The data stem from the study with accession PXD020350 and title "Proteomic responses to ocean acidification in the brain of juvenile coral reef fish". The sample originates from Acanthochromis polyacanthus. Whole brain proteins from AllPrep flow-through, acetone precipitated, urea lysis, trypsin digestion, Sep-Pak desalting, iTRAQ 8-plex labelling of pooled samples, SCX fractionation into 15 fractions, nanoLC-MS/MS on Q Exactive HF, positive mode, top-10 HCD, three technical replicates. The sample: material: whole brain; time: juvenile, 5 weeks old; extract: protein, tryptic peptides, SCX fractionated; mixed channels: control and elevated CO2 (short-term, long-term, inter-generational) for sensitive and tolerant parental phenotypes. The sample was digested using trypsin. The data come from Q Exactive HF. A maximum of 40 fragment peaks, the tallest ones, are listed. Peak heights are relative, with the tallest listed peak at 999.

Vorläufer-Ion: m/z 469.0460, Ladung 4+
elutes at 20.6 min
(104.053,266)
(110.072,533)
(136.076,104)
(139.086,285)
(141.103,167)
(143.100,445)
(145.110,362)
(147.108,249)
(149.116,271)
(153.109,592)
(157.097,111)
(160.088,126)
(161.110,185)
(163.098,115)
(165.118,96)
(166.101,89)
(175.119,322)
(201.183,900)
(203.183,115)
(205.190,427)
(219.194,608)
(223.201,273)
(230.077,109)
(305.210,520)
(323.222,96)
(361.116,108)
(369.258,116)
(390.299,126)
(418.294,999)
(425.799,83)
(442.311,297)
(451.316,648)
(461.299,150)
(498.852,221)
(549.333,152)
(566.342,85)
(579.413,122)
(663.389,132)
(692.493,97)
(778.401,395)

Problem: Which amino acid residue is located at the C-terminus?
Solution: Lysine [K].

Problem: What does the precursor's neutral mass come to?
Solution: Subtract 1.00728 from the m/z and multiply the result by 4: 1872.155 Da.

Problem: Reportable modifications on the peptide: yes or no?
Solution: Yes. Reportable: an iTRAQ 8-plex tag on the N-terminus, an iTRAQ 8-plex tag on K7 and an iTRAQ 8-plex tag on K8.

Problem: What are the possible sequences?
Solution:
#1 [iTRAQ8plex]-IMNDVIK[iTRAQ8plex]K[iTRAQ8plex] (prob. 99%)

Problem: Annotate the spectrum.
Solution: imm(M) (104.053), whole tag (305.210), internal MND (361.116), a1 (390.299), b1 (418.294), y2^2 (442.311), y1 (451.316), y3^2 (498.852), b2 (549.333), b4 (778.401)

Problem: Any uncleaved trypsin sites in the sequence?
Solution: 1, located after K7.